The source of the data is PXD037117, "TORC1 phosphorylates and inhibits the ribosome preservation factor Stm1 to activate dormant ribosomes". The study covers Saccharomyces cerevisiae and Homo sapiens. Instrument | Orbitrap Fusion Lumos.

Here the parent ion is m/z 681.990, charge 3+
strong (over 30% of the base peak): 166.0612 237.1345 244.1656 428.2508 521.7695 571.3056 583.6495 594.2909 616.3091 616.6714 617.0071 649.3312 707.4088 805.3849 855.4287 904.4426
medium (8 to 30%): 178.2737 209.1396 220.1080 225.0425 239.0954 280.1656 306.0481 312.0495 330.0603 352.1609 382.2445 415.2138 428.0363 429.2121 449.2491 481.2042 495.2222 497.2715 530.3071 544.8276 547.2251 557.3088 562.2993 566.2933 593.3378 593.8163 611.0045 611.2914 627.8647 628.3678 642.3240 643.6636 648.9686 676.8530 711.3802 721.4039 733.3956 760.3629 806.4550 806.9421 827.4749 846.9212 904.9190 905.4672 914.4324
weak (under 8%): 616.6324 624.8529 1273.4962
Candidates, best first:
* VHDELPS(+79.97)PGKVPLS(+79.97)PSPK (0.95)
Modifications: phosphorylation on S7 and phosphorylation on S14 | Matched intensity: 58% | Neutral mass: 2042.948 Da
Ion assignments:
| m/z | ion |
|---|---|
| 244.17 | y2 |
| 428.25 | y4 |
| 805.38 | y7 |
| 593.82 | y11++ |
| 648.97 | y17+++ |
| 237.13 | b2 |
| 352.16 | b3 |
| 481.20 | b4 |
| 594.29 | b5 |
| 497.27 | y5-H3PO4 |
| 707.41 | y7-H3PO4 |
| 544.83 | y11-H3PO4++ |
| 676.85 | y13-H3PO4++ |
| 733.40 | y14-H3PO4++ |
| 855.43 | y16-H3PO4++ |
| 760.36 | b7-H3PO4 |
| 429.21 | b8-H3PO4++ |
| 914.43 | b9-H3PO4 |
| 521.77 | b10-H3PO4++ |
| 571.31 | b11-H3PO4++ |
| 611.29 | b11-H2O++ |
| 209.14 | a2 |
| 566.29 | a5 |
| 649.33 | p-H3PO4+++ |
| 382.24 | int PGKV |
| 495.22 | int HDEL |
| 547.23 | int PS(+79.97)PGK |